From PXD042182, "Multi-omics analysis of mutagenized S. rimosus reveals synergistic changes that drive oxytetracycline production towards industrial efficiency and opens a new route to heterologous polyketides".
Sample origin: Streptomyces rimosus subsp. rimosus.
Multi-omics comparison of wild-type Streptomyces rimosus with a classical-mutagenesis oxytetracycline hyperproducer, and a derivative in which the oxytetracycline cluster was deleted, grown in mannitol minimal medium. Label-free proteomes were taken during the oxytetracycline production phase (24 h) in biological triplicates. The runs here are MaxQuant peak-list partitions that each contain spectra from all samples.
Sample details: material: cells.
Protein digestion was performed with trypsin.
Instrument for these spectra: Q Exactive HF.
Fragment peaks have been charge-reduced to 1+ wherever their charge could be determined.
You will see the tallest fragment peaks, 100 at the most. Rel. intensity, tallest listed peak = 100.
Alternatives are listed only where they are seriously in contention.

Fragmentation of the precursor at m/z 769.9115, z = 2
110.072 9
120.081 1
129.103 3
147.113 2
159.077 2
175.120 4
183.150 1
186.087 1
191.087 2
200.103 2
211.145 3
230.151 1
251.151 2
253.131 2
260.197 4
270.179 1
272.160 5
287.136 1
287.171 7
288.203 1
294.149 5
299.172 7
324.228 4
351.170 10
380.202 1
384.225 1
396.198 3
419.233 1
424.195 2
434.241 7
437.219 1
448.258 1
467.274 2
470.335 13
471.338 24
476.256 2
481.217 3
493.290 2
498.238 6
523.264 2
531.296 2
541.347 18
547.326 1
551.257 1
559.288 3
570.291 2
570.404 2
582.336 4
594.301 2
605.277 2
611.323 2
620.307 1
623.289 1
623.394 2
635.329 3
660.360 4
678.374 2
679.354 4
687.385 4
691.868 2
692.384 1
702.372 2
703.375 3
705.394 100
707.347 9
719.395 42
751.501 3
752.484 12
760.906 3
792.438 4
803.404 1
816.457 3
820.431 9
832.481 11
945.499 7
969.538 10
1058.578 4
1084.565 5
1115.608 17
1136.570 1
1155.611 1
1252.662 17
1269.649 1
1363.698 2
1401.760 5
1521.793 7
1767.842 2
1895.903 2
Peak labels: 253.131 y2+ +PH; 719.395 y6+; 832.481 y7+ +L; 969.538 y8+ +H; 1084.565 y9+ +D; 1155.611 y10+ +A; 1269.649 y11+ +N; 635.329 y11++; 691.868 y12++ +I; 270.179 b3+ +VGI; 384.225 b4+ +N; 570.291 b6+ +AD; 707.347 b7+ +H; 820.431 b8+ +L; 692.384 b13++; 702.372 y6-NH3+; 803.404 b8-NH3+; 129.103 a2+; 679.354 a7+; 792.438 a8+; 760.906 prec-H2O++; 299.172 internal INA; 467.274 internal PVNR; 110.072 Imm-H
Possible peptides:
* VGINADHLPVNRPH, firm, 99%
Modified residues: none
Formula: C67H107N23O19
Precursor mass error: -1.9 ppm
Share of listed intensity explained: 28%
Bond coverage: 9 of 13
Protein match: Catalase (bca2, A0ABY3YYN6)
Measured neutral mass: 1537.808 Da
Peptide ends: one end was not made by the enzyme
Order taken from the database: V1-G2, P9-R12